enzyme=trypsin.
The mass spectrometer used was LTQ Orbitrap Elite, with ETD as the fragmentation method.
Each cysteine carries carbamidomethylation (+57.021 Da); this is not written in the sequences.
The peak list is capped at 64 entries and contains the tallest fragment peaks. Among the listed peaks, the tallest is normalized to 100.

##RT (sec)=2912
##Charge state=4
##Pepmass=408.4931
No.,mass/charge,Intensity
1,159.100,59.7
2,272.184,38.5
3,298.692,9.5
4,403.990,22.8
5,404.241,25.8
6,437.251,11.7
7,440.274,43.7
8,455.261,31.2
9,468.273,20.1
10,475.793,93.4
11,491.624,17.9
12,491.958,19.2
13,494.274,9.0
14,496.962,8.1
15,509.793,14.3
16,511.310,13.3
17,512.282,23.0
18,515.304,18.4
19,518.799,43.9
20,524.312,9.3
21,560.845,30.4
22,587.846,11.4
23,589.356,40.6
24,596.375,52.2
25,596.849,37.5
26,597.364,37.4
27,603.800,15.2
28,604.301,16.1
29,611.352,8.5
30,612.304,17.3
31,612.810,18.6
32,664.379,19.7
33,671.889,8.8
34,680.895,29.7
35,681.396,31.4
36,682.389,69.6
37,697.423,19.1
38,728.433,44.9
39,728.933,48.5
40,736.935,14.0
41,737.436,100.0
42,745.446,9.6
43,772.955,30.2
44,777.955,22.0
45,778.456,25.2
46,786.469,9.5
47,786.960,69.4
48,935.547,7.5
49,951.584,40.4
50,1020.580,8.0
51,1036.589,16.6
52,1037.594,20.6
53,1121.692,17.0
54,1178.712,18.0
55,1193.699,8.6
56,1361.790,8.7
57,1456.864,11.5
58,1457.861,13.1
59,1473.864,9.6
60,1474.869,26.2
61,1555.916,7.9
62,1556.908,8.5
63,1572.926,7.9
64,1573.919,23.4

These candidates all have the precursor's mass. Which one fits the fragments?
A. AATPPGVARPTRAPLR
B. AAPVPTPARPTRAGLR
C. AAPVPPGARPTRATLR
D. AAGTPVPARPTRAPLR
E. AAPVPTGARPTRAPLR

Option A: AATPPGVARPTRAPLR.

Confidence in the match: secure
Interpreted peaks: c15++ 737.436 | z8++ 475.793 | c8 682.389 | z1 159.100 | z5 596.375 | c11++ 518.799 | z4 440.274 | z11++ 589.356 | z8+H 951.584 | z2 272.184 | c12++ 596.849 | c14++ isotope 681.396 | c5 455.261 | z10++ 560.845 | c14++ 680.895 | c6 512.282 | c11 isotope 1037.594 | c10++ 468.273 | c15+++ 491.958 | z6 697.423 | z15+++ 515.304 | z11+H 1178.712 | z14+++ 491.624 | z10+H 1121.692 | c11 1036.589 | z14++ 736.935 | z9++ 511.310 | c15 1473.864 | z5++ 298.692 | c7 611.352 | c10 935.547